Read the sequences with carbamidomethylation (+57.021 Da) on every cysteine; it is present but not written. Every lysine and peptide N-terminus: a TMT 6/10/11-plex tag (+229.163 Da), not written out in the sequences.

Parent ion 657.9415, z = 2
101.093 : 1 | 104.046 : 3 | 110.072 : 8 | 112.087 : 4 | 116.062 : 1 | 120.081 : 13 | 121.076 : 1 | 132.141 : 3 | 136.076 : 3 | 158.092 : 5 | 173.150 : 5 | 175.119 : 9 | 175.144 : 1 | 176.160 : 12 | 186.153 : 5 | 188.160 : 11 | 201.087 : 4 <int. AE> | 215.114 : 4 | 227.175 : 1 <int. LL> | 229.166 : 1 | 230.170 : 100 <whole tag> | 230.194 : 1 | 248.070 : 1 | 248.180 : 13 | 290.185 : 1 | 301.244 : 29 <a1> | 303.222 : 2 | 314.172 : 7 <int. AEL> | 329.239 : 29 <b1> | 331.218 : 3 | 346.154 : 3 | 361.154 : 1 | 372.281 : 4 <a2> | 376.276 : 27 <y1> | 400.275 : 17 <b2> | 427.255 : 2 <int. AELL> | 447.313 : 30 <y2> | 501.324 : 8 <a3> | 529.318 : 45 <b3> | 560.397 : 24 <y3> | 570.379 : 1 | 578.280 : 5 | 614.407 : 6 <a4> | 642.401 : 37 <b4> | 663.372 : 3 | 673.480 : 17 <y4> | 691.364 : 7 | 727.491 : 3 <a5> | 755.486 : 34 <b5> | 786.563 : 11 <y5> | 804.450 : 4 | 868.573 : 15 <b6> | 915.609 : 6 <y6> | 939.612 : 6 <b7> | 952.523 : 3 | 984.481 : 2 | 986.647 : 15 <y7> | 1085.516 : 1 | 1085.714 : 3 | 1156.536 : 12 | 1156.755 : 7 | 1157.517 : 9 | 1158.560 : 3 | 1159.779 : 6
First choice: VAELLLAK, high, 99%
PTMs: only the fixed ones; Monoisotopic mass: 1313.8688 Da; Error: -0.3 ppm; Intensity explained: 72%; Cleavages seen: 7 of 7; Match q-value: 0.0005; From protein: Queuosine 5'-phosphate N-glycosylase/hydrolase (QNG1, Q5T6V5); Position in protein: 31-38; Protein's organism: Homo sapiens; Observed mass: 1313.868 Da; Order not shown by the fragments: none

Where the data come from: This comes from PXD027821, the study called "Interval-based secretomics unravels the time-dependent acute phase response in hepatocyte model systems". Sample origin: Homo sapiens. Experimental condition: material: secretome (cell culture supernatant). Proteins were subjected to digestion with trypsin. Instrument for these spectra: Q Exactive.